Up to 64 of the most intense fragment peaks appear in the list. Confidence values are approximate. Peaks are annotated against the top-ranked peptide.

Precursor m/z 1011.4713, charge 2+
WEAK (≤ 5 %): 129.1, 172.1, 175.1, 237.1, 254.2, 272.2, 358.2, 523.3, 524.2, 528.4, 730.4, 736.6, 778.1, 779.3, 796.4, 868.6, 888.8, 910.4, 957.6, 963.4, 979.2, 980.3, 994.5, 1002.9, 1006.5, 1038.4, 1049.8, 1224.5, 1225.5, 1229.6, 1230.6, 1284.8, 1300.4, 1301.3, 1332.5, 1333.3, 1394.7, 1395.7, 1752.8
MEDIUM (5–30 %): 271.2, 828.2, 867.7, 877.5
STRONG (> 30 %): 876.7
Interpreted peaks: {"175.1": "y1", "523.3": "y4", "796.4": "y7", "910.4": "y8", "1224.5": "y11", "828.2": "y15^2", "876.7": "y16^2", "172.1": "b2", "271.2": "b3", "254.2": "b3-NH3", "524.2": "y4 iso1", "1225.5": "y11 iso1"}
Possible peptides: {"NGVPPYGLGEQNGTN(deam)GYQR": "80%", "NGVPPYGLGEQNGTNGYQ(deam)R": "10%", "NGVPPYGLGEQN(deam)GTNGYQR": "5%"}
Too few site-determining ions to place the modification firmly.
Protein's organism: Mus musculus | Observed mass: 2020.928 Da

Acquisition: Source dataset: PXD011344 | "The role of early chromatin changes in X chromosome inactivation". The sample originates from Mus musculus. Recorded for this sample: strain: TX1072 female embryonic stem cell line or derived clone; material: embryonic stem cell nuclear extract; extract: anti-FLAG immunoprecipitation, on-bead digest. Proteolytic enzyme: trypsin. Fragmentation by HCD; spectra measured on Orbitrap Fusion. Expect fragment mass errors of up to 0.5 m/z.